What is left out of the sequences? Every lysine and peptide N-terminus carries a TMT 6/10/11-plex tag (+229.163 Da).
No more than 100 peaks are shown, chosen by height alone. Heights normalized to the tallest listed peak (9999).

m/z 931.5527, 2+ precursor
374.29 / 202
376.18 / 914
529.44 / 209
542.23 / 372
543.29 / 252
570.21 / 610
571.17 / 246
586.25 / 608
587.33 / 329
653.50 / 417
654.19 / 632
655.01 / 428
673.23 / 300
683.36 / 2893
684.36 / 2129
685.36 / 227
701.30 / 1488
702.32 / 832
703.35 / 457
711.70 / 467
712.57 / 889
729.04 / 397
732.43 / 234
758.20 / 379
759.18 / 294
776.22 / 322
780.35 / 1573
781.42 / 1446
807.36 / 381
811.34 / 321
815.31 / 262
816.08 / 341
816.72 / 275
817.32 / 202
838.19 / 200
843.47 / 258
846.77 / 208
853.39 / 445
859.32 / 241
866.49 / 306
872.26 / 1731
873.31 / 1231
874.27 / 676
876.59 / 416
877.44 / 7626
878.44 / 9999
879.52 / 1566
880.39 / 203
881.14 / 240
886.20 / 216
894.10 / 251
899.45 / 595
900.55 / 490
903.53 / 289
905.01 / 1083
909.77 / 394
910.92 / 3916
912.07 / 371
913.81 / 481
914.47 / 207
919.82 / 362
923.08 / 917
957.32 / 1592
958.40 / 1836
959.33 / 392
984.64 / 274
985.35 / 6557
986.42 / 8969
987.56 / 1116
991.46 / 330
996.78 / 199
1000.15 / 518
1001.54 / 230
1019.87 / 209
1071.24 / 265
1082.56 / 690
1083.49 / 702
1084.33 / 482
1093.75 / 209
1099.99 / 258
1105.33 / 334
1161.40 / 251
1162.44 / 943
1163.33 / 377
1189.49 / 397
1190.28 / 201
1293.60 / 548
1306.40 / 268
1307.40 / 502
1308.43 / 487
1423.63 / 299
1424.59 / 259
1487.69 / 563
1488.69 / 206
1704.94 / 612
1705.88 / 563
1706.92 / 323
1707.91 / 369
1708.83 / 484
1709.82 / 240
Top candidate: SGPVMGGGLPPPPIK 99%
Modifications: only the fixed ones; Elemental formula: C80[13C]8H146N18[15N]2O21S; Intensity explained: 31%; Protein match: YTH domain-containing family protein 1 (YTHDF1, Q9BYJ9); Position in protein: 252-266; Taxon: Homo sapiens; Measured neutral mass: 1861.091 Da
Explained peaks:
y1+ 376.18
y3+ 586.25
y4+ 683.36
y5+ 780.35
y6+ 877.44
b4+ 570.21
b5+ 701.30
b7+ 815.31
b8+ 872.26
b9+ 985.35
b10+ 1082.56
a4+ 542.23
a5+ 673.23
b4+ M+1 571.17
b5+ M+1 702.32
b8+ M+1 873.31

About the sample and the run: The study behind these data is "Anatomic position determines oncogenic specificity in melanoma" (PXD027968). The sample was obtained from Homo sapiens. Sample conditions: strain: WM3918; material: melanoma cells; genotype: CRKL overexpression; extract: anti-V5 immunoprecipitation; multiplexed groups: V5-tagged CRKL bait (6 replicates) and untagged CRKL control (5 replicates). The proteins were cleaved with trypsin. Instrument: Orbitrap Fusion Lumos (fragmentation by CID). Low-resolution MS/MS; allow 0.5 m/z on fragment masses.